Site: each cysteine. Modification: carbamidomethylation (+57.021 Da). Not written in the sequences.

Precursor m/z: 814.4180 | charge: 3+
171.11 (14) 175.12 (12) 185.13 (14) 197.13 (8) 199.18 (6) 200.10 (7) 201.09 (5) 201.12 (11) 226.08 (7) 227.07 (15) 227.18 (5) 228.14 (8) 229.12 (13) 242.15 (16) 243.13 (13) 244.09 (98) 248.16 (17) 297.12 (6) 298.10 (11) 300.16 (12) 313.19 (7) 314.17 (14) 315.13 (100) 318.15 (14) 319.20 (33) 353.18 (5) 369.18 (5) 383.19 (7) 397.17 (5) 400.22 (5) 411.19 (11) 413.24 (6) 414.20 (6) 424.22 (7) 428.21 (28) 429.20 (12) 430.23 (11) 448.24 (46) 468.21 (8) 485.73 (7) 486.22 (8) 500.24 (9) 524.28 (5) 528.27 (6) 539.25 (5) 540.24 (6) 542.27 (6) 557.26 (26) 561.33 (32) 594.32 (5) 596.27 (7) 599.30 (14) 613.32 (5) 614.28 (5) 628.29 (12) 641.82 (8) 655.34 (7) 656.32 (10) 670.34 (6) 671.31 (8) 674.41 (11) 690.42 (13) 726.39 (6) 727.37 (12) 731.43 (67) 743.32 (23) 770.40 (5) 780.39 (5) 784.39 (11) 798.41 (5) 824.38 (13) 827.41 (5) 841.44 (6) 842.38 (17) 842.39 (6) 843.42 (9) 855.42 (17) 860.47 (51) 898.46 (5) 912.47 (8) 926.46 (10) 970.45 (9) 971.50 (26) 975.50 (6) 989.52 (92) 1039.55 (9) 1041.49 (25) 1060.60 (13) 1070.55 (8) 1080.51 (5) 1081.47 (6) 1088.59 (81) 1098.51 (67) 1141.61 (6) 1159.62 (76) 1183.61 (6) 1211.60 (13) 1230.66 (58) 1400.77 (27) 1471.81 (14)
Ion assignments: b3 (315.13), b2 (244.09), y9 (989.52), y10 (1088.59), y11 (1159.62), b11 (1098.51), y7 (731.43), y12 (1230.66), y8 (860.47), y4 (448.24), y3 (319.20), y5 (561.33), b4 (428.21), y14 (1400.77), b5 (557.26), y9-18 (971.50), b10 (1041.49), b7 (743.32), y2 (248.16), int. AGL (242.15), b2-17 (227.07), int. ALE (314.17), y15 (1471.81), int. AL (185.13), int. GL (171.11), b12 (1211.60), int. LE (243.13), b8-18 (824.38), int. VE (229.12), b6 (628.29), int. AVE (300.16), int. LEAD (429.20), y6 (674.41), y4-18 (430.23), b3-17 (298.10), int. VE-28 (201.12), b4-17 (411.19), b9 (970.45), int. VQ (228.14), int. QAL (313.19), int. QA (200.10), b2-18 (226.08), y11-18 (1141.61), int. EGLL (413.24), int. ADVQ (414.20), int. LL-28 (199.18), b5-17 (540.24), b8 (842.39), b11-17 (1081.47), b3-18 (297.12), a4 (400.22), int. EA (201.09), int. LL (227.18)
Assignment: DQALEADVQAGLAAVEEGLLEATK
Estimated confidence: 99%
Modifications: none
Elemental formula: C104H173N27O40
Theoretical neutral mass: 2440.2333 Da
Precursor mass error: -0.5 ppm
Explained intensity: 78%
Species: Streptomyces rimosus
Residues whose order the peaks leave open: D1-Q2, T23-K24

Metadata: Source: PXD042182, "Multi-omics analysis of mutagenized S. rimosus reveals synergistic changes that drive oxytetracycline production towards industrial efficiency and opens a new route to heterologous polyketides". Origin (species): Streptomyces rimosus subsp. rimosus. Experimental condition: material: cells. Proteins were subjected to digestion with trypsin. The experiment used Q Exactive HF as its mass spectrometer. The peak lists were processed by MaxQuant, which moves fragments of known charge to their 1+ m/z.